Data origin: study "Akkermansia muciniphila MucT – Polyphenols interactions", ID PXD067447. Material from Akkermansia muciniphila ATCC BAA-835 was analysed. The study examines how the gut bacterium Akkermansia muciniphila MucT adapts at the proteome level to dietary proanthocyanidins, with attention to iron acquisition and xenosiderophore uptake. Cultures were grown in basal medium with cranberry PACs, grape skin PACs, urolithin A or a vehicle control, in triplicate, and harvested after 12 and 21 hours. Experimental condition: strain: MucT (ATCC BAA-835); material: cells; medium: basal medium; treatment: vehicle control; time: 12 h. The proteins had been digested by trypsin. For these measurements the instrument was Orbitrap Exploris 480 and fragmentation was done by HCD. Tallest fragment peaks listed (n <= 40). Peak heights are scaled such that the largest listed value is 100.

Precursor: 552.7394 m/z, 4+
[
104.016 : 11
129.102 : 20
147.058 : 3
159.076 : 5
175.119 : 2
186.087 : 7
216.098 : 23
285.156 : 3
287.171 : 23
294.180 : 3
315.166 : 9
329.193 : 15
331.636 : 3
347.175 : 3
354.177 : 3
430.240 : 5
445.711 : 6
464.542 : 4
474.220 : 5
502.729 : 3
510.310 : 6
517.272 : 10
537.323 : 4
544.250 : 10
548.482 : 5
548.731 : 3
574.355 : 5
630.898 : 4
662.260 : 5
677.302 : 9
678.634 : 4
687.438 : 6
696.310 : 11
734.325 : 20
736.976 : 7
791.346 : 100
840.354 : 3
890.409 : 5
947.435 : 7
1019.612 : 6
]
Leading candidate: C[+71.0371]PEKCGQPCSKGEKPCDCPK
Certainty: very weak
Other possibilities: none close
Neutral mass: 2206.928 Da
Explained peaks:
[
104.016 : 11 [unknown]
129.102 : 20 [y1-H2O]
147.058 : 3 [a1]
159.076 : 5 [unknown]
175.119 : 2 [unknown]
186.087 : 7 [unknown]
216.098 : 23 [unknown]
285.156 : 3 [unknown]
287.171 : 23 [unknown]
294.180 : 3 [unknown]
315.166 : 9 [unknown]
329.193 : 15 [unknown]
331.636 : 3 [y6²⁺]
347.175 : 3 [y3]
354.177 : 3 [unknown]
430.240 : 5 [unknown]
445.711 : 6 [unknown]
464.542 : 4 [y13³⁺]
474.220 : 5 [unknown]
502.729 : 3 [unknown]
510.310 : 6 [unknown]
517.272 : 10 [unknown]
537.323 : 4 [unknown]
544.250 : 10 [y10-NH3²⁺]
548.482 : 5 [prec-NH3⁴⁺]
548.731 : 3 [prec-NH3⁴⁺ isotope]
574.355 : 5 [unknown]
630.898 : 4 [unknown]
662.260 : 5 [y6]
677.302 : 9 [unknown]
678.634 : 4 [y19³⁺]
687.438 : 6 [unknown]
696.310 : 11 [y13²⁺]
734.325 : 20 [unknown]
736.976 : 7 [unknown]
791.346 : 100 [unknown]
840.354 : 3 [y16²⁺]
890.409 : 5 [unknown]
947.435 : 7 [unknown]
1019.612 : 6 [unknown]
]